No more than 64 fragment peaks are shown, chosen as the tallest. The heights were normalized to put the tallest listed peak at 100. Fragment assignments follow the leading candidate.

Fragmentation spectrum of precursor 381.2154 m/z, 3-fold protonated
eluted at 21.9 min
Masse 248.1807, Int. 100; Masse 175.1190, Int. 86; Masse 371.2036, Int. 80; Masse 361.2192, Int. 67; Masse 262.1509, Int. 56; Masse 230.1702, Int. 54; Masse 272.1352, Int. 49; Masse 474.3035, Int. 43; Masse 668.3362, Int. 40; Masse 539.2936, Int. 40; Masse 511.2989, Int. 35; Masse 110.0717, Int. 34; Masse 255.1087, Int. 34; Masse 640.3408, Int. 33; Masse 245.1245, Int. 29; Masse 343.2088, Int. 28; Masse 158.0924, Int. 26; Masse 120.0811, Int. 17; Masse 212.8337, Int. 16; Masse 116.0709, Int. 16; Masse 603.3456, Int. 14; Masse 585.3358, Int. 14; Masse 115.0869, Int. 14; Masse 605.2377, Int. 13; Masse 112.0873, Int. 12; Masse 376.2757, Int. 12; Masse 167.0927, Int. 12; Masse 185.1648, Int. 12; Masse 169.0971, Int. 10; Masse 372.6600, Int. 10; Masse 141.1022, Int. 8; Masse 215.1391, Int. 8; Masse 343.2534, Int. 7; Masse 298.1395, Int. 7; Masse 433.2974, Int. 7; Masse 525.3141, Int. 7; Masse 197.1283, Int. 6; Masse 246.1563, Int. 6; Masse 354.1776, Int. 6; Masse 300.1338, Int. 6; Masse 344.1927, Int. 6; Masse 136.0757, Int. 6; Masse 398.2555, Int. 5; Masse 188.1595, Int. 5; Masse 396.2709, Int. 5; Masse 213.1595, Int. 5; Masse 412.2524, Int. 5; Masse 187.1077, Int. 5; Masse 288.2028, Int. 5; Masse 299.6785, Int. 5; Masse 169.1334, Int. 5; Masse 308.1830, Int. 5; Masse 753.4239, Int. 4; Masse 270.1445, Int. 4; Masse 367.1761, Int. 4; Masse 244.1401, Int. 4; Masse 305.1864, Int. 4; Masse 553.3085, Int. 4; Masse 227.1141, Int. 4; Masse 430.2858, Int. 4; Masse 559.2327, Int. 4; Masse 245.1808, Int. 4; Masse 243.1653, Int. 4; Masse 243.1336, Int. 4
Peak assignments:
R-NH3 immonium 112.09
internal PA-CO 141.10
y1-NH3 158.09
internal PA 169.10
internal VP-CO 169.13
y1 175.12
internal LV-CO 185.16
internal VS 187.11
internal VP 197.13
internal LV 213.16
internal EL-CO 215.14
internal EL 243.13
a2 244.14
y2-NH3 245.12
b2-NH3 255.11
y2 262.15
b2 272.14
internal PAE 298.14
a3 343.21
y3-NH3 344.19
b3-NH3 354.18
y3 361.22
b3 371.20
y4 474.30
a5 511.30
b5 539.29
y5-H2O 585.34
y5 603.35
a6 640.34
b6 668.34
y7-H2O 753.42
Match: DRVPAELVSR [99%]
Chemical formula: C48H84N16O16 | Matched intensity: 66% | Backbone bonds with an ion: 7 of 9 | Protein: Cytochrome b6-f complex subunit PetP (Synpcc7942_2086, Q31LF3) | Taxon: Synechococcus elongatus | Precursor neutral mass: 1140.624 Da | Stretches of unproven order: D1-R2, P4-A5

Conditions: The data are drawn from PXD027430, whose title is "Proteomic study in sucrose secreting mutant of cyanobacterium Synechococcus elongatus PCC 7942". The sample was prepared from Synechococcus elongatus PCC 7942 = FACHB-805. Experimental condition: strain: PCC 7942. Proteolysis: trypsin. Measurements were performed with Q Exactive HF as the instrument.